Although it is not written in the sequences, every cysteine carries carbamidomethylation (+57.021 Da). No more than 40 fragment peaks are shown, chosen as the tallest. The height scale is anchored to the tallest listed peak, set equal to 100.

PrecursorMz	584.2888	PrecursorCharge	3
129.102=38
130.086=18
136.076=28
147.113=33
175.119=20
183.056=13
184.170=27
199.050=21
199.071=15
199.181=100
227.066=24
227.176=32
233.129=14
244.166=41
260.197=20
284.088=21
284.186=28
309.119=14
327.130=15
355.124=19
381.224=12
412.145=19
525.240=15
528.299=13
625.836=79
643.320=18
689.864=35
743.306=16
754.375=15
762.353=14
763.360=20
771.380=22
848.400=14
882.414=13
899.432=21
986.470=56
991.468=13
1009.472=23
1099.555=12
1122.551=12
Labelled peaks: 147.113 -> y1 +K, 260.197 -> y2 +I, 625.836 -> y11(2+), 689.864 -> y13(2+) +GA, 129.102 -> y1-H2O, 130.086 -> y1-NH3, 227.066 -> b2-H2O, 284.088 -> b3-H2O, 355.124 -> b4-H2O, 412.145 -> b5-H2O, 743.306 -> b8-H2O, 136.076 -> Y immonium
ID: EDGAGAPYDKDSTAIIK (90%)
PTMs: none; Calculated mass: 1749.8421 Da; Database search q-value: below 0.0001; Protein: Ras-related GTP-binding protein D (Rragd, Q7TT45); Protein's organism: Mus musculus; Stretches of unproven order: E1-A4, G5-A6, P7-I15

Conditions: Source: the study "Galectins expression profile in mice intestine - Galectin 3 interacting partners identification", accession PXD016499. The sample analysed here came from Mus musculus. Sample details: strain: C57BL/6; material: jejunum enterocytes. Digestion was done with trypsin. The fragments were produced by HCD.